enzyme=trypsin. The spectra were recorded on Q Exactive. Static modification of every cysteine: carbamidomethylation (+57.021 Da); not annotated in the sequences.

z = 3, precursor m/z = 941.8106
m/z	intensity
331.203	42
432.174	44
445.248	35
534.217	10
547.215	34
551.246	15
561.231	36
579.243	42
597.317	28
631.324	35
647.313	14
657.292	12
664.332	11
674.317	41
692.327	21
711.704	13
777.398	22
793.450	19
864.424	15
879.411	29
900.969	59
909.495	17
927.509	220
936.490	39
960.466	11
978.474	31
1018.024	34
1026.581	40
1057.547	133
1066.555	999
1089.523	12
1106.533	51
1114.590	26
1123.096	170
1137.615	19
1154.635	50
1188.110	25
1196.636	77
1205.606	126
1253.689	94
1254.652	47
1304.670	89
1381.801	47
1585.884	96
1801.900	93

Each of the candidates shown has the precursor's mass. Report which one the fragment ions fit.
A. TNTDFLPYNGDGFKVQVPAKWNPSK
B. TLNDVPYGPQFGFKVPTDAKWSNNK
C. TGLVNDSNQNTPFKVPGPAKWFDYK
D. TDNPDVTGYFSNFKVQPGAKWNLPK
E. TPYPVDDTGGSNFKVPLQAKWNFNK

Option A. A count of matched b and y ions gives 16 for A, 0 for B, 0 for C, 0 for D and 0 for E.

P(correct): 99%
Annotation: 631.324 is y_5, 927.509 is y_8, 1026.581 is y_9, 1154.635 is y_10, 1381.801 is y_12, 1585.884 is y_14, 793.450 is y_14^2+, 936.490 is y_17^2+, 1018.024 is y_18^2+, 1066.555 is y_19^2+, 1123.096 is y_20^2+, 1196.636 is y_21^2+, 1304.670 is y_23^2+, 432.174 is b_4, 579.243 is b_5, 692.327 is b_6, 909.495 is y_8-H2O, 1137.615 is y_10-NH3, 1057.547 is y_19-H2O^2+, 1114.590 is y_20-NH3^2+, 1188.110 is y_21-NH3^2+, 561.231 is b_5-H2O, 674.317 is b_6-H2O, 551.246 is a_5, 664.332 is a_6, 547.215 is int. PYNGD, 597.317 is int. PAKWN